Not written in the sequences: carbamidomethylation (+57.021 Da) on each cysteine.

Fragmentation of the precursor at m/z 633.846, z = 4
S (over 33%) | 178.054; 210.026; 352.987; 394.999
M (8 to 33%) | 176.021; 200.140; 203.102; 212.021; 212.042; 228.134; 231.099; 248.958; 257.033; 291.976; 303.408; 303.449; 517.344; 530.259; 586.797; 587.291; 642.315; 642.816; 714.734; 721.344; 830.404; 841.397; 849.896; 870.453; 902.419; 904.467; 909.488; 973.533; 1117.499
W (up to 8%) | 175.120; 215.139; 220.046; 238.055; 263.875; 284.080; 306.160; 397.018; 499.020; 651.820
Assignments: 175.12: y1; 517.34: y4; 909.49: y15++; 973.53: y16++; 714.73: y18+++; 228.13: b2; 870.45: b15++; 200.14: a2
Best candidate: NLYPVKPRPPQGYNDYLLTKR
How sure: fairly high
Matched intensity: 16% | Backbone bonds with an ion: 7 of 20 | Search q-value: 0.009 | Source protein: Ankyrin repeat domain-containing protein 11 (Dvir\GJ11499, B4LGG5) | Location: 438-458 | Organism: Drosophila virilis

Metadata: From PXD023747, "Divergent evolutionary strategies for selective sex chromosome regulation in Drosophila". Organism: Drosophila virilis. The study asks how the dosage compensation complex selects X-chromosome binding sites in Drosophila virilis compared with D. melanogaster. FLAG-tagged virilis MSL2 was affinity-purified and its interacting proteins identified by label-free mass spectrometry against FLAG-only control pull-downs, with 4 biological replicates each. The sample: treatment: FLAG-only control pull-down; extract: anti-FLAG affinity purification, on-bead tryptic digest. Digest: trypsin. Which instrument and fragmentation? Q Exactive HF and HCD.